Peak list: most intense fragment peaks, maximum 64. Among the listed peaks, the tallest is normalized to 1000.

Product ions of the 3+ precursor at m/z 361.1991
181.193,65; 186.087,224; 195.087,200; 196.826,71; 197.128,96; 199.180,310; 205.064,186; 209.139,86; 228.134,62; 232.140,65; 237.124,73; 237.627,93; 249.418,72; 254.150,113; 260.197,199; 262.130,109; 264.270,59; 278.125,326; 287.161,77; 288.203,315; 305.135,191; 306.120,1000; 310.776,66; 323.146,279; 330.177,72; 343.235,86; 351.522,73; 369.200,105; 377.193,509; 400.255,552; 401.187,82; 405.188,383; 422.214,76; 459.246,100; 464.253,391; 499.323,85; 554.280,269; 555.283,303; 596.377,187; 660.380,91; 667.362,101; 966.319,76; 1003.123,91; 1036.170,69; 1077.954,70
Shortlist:
1) QGHVPVGM[+15.9949]LK 0.99
Chemical formula: C47H80N14O13S; Monoisotopic mass: 1080.5750 Da; Error: +0.4 ppm; Explained intensity: 49%; Backbone bonds with an ion: 5 of 9; Protein's organism: Chlorobaculum tepidum
Matched peaks: 186.09 b2, 254.15 internal PVG, 260.20 y2, 305.14 b3-H2O, 306.12 b3-NH3, 323.15 b3, 343.24 y3-CH4SO, 400.26 y4-CH4SO, 401.19 internal PVGM[+15.9949], 405.19 b4-NH3, 422.21 b4, 464.25 y4, 499.32 y5-CH4SO, 596.38 y6-CH4SO, 660.38 y6

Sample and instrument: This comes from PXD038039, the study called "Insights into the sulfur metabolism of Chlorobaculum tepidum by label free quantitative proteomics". The sample originates from Chlorobaculum tepidum TLS. Recorded for this sample: material: whole cell lysate; time: 40 hours post incubation. Proteolysis: trypsin. The fragmentation method was HCD.